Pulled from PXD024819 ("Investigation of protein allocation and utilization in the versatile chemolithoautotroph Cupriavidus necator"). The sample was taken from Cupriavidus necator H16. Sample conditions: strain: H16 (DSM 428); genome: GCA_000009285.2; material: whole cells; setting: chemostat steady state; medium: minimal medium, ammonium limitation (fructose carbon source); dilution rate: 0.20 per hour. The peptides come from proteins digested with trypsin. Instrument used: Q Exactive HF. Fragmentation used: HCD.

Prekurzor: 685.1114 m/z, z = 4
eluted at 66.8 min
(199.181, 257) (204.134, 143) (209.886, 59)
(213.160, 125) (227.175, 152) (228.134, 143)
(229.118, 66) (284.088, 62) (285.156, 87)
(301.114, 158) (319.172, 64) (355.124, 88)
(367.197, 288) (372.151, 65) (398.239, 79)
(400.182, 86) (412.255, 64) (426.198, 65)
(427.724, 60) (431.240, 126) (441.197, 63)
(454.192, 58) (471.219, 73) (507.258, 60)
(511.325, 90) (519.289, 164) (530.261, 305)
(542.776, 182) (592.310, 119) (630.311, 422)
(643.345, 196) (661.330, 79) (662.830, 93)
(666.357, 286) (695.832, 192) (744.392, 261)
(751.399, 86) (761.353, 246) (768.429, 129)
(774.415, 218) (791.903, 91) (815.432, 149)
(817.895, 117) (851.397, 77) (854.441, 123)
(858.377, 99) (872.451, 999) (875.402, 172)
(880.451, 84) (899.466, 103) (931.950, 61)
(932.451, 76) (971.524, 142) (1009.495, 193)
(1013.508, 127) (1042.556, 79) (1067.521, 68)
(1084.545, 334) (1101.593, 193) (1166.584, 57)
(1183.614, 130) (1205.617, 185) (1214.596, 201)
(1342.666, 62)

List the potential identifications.
LIANVEGAMNAVLVQGDAVGATLYYGK
P(correct): 0.99

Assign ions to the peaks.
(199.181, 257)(a(2)) (204.134, 143)(y(2)) (209.886, 59)(?)
(213.160, 125)(internal VL) (227.175, 152)(b(2)) (228.134, 143)(internal VQ)
(229.118, 66)(internal VE) (284.088, 62)(?) (285.156, 87)(internal ANV)
(301.114, 158)(internal QGD) (319.172, 64)(?) (355.124, 88)(?)
(367.197, 288)(y(3)) (372.151, 65)(internal QGDA) (398.239, 79)(internal IANV)
(400.182, 86)(internal NVEG) (412.255, 64)(b(4)) (426.198, 65)(?)
(427.724, 60)(y(8)-H2O++) (431.240, 126)(?) (441.197, 63)(?)
(454.192, 58)(?) (471.219, 73)(?) (507.258, 60)(?)
(511.325, 90)(b(5)) (519.289, 164)(?) (530.261, 305)(y(4))
(542.776, 182)(?) (592.310, 119)(?) (630.311, 422)(?)
(643.345, 196)(y(5)) (661.330, 79)(?) (662.830, 93)(y(13)-H2O++)
(666.357, 286)(?) (695.832, 192)(?) (744.392, 261)(y(6))
(751.399, 86)(b(8)-NH3) (761.353, 246)(?) (768.429, 129)(b(8))
(774.415, 218)(?) (791.903, 91)(?) (815.432, 149)(y(7))
(817.895, 117)(?) (851.397, 77)(?) (854.441, 123)(y(8)-H2O)
(858.377, 99)(?) (872.451, 999)(y(8)) (875.402, 172)(?)
(880.451, 84)(?) (899.466, 103)(b(9)) (931.950, 61)(?)
(932.451, 76)(?) (971.524, 142)(y(9)) (1009.495, 193)(?)
(1013.508, 127)(b(10)) (1042.556, 79)(y(10)) (1067.521, 68)(b(11)-NH3)
(1084.545, 334)(b(11)) (1101.593, 193)(?) (1166.584, 57)(b(12)-NH3)
(1183.614, 130)(b(12)) (1205.617, 185)(?) (1214.596, 201)(y(12))
(1342.666, 62)(y(13))

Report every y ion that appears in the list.
y2, y3, y4, y5, y6, y7, y8, y9, y10, y12 and y13.

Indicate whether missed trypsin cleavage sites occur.
No, none.

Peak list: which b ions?
b2, b4, b5, b8, b9, b10, b11 and b12.